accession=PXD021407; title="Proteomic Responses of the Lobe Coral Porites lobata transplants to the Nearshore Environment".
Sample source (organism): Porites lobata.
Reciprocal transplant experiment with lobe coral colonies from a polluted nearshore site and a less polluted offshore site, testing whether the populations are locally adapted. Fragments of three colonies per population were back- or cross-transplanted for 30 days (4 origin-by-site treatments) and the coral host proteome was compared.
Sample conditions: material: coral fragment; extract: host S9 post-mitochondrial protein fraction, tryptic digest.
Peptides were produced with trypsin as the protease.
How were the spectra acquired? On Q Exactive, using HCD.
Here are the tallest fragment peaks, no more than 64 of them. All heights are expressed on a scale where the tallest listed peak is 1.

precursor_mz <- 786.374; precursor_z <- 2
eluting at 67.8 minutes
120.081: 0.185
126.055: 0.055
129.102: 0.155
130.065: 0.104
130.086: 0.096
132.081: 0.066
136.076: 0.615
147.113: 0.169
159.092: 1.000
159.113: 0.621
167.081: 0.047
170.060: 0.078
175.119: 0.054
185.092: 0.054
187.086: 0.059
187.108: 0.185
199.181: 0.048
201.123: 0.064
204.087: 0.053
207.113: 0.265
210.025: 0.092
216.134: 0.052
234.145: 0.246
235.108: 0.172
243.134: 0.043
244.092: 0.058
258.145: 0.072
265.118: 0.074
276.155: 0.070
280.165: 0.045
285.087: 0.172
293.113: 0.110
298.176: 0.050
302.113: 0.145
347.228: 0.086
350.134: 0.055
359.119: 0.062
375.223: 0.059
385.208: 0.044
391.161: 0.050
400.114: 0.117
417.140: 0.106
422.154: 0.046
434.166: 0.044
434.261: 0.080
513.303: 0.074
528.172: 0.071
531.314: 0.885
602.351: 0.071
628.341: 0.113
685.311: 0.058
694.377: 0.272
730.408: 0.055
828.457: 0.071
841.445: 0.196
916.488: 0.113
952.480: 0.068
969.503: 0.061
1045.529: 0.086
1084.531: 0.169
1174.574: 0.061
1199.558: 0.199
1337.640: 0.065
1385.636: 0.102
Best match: AYYEEWQNLVEK 99%
Modifications: none
Formula: C73H102N16O23
Theoretical neutral mass: 1570.7304 Da
Matched intensity: 36%
Bond coverage: 9 of 11
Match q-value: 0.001
Source protein: UspA domain-containing protein (PLOB_00049921, A0ABN8Q342)
Residues: 60-71
Neutral mass: 1570.733 Da
Order not fixed by the main ion series: A1-Y2, N8-L9
Fragment ions: 147.113 = y1 +K, 276.155 = y2 +E, 375.223 = y3 +V, 602.351 = y5 +NL, 730.408 = y6 +Q, 916.488 = y7 +W, 1045.529 = y8 +E, 1174.574 = y9 +E, 1337.640 = y10 +Y, 235.108 = b2 +AY, 129.102 = y1-H2O, 130.086 = y1-NH3, 258.145 = y2-H2O, 207.113 = a2, 422.154 = int. YEE, 136.076 = immonium Y, 159.092 = immonium W